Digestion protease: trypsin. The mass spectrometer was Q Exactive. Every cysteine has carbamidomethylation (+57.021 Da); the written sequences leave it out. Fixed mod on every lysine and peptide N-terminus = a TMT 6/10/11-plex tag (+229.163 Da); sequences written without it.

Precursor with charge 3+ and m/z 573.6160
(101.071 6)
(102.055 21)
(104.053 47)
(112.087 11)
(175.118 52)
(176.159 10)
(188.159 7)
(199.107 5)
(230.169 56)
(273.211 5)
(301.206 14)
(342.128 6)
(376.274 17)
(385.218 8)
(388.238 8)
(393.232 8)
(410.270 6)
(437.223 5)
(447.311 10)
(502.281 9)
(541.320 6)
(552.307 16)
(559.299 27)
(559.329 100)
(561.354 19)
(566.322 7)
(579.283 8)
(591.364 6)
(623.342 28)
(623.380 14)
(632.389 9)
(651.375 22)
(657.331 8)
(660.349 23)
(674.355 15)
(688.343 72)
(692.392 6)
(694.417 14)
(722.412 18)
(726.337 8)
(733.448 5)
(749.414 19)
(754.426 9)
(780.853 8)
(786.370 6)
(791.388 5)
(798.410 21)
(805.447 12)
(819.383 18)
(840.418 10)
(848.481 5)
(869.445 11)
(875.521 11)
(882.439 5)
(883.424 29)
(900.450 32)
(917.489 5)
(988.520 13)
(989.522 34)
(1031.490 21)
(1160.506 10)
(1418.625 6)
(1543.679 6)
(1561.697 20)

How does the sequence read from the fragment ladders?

Neutral precursor mass: 1717.826 Da, from m/z 573.6160 at charge 3+.

y series, read from the C-terminus, starting from water plus a proton (19.018):
y1 175.118: +156.100 = R
y? 559.329: +384.211 = a stretch that the mass alone does not identify
y? 674.355: +115.026 = D
y? 900.450: +226.095 = a gap that could be E + P
y? 1031.490: +131.040 = M
y? 1418.625: +387.135 = a stretch that the mass alone does not identify
What remains between the final y ion and the whole peptide (MH+)? 300.21 = A with the terminal +229.16

b ions, from the N-terminus, starting at a proton (1.007):
b1 301.206: +300.199 = A with the terminal +229.16
b2 388.238: +87.032 = S
b3 502.281: +114.043 = N
b4 559.299: +57.018 = G
b5 688.343: +129.044 = E
b6 819.383: +131.040 = M
b? 1160.506: +341.123 = a stretch that the mass alone does not identify

These steps get as far as ASNGEM[226.095 Da]D[384.211 Da]R, leaving the gaps open.

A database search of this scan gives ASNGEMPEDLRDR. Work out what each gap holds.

PE accounts for the 226.095 gap (calc. 226.095).
LRD accounts for the 384.211 gap (calc. 384.212).
Calculated mass 1717.826 Da; observed 1717.826 Da.

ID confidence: confident, 99%
Matched peaks:
y1: 175.118
y4: 559.329
y5: 674.355
y7: 900.450
y8: 1031.490
y12: 1418.625
b1: 301.206
b2: 388.238
b3: 502.281
b4: 559.299
b5: 688.343
b6: 819.383
b9: 1160.506
y4-H2O: 541.320
y5-NH3: 657.331
y6-NH3: 786.370
y7-H2O: 882.439
y7-NH3: 883.424
a1: 273.211
a5: 660.349
a6: 791.388
int(PED): 342.128
int(DLR): 385.218
int(PEDLRD): 726.337
Imm-E: 102.055
Imm-M: 104.053
Imm-R-NH3: 112.087
tag ion: 230.169